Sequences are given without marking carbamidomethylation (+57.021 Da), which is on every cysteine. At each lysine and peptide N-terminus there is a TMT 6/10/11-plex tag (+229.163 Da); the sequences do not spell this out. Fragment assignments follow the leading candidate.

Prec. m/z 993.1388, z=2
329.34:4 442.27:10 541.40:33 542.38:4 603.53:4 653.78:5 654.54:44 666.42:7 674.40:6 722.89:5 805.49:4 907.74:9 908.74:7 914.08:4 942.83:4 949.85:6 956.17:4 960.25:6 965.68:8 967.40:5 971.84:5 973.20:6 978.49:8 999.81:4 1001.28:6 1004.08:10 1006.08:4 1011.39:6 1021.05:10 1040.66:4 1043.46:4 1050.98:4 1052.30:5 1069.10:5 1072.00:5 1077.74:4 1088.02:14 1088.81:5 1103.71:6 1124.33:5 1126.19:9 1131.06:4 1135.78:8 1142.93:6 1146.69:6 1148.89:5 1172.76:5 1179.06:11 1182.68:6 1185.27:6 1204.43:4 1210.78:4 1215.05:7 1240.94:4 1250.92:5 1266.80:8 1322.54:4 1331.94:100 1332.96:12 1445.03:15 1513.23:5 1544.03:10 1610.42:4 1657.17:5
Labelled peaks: y3 +NLK at 603.53, y4 +A at 674.40, y7 +GPH at 965.68, y9 +GI at 1135.78, y11 +PV at 1331.94, y12 +I at 1445.03, y13 +V at 1544.03, y14 +I at 1657.17, b1 +V at 329.34, b2 +I at 442.27, b3 +V at 541.40, b4 +I at 654.54, b7 +PVG at 907.74, b9 +IG at 1077.74, b3 iso1 at 542.38, y11 iso1 at 1332.96
Sequences that fit:
- VIVIPVGIGPHANLK | 0.99
PTMs: only the fixed ones
Molecular formula: C88[13C]8H163N21[15N]2O21
Theoretical neutral mass: 1984.2603 Da
Intensity explained: 50%
Organism: Homo sapiens
Observed mass: 1984.263 Da

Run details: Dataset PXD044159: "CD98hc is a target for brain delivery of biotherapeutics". Organism: Homo sapiens. Proteins were subjected to digestion with trypsin. Instrument and fragmentation method: Orbitrap Fusion, CID. Expect fragment mass errors of up to 0.5 m/z.